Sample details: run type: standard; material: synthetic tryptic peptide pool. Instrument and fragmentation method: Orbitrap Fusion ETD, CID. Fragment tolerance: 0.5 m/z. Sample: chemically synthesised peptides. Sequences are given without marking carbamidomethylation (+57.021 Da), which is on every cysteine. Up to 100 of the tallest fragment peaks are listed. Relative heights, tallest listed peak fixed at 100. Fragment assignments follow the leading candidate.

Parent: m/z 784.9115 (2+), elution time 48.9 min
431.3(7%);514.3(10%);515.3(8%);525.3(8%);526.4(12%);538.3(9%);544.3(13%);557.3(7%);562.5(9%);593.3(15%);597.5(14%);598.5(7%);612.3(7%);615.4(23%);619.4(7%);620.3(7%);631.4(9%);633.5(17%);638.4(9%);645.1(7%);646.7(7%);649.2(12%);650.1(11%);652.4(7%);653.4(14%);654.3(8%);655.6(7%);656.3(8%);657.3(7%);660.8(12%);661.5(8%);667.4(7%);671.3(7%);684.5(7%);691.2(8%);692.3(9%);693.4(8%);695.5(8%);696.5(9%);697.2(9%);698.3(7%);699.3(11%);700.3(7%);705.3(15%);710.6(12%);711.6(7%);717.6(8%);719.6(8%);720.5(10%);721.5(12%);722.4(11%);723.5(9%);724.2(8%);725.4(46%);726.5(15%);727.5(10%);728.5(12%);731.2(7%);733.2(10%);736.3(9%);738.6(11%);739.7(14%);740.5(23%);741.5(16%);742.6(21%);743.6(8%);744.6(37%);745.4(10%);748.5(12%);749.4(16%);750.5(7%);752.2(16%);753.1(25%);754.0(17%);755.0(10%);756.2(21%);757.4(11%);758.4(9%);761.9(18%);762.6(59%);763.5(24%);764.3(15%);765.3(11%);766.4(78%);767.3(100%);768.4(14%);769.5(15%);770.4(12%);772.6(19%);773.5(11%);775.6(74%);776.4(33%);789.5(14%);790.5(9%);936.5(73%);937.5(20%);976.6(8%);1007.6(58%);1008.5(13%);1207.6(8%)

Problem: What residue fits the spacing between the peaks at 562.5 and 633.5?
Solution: Taking the difference yields 71.0, in agreement with alanine (A), residue mass 71.0.

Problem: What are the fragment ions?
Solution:
* 593.3 = y5
* 692.3 = y6 +V
* 789.5 = y7 +P
* 936.5 = y8 +F
* 1007.6 = y9 +A
* 1207.6 = y11 +SL
* 562.5 = b5
* 633.5 = b6 +A
* 976.6 = b9 +FPV
* 431.3 = b4-H2O
* 544.3 = b5-H2O
* 615.4 = b6-H2O
* 762.6 = b7-H2O
* 775.6 = precursor-H2O++
* 763.5 = b7-H2O M+1
* 937.5 = y8 M+1
* 1008.5 = y9 M+1

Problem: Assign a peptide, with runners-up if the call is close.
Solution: FTISLAFPVNM(ox)GQK - very strong

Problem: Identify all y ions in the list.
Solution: y5, y6, y7, y8, y9 and y11.

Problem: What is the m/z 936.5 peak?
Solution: The signal at m/z 936.5 is annotated y8: the last 8 residues (FPVNMGQK), charge 1+.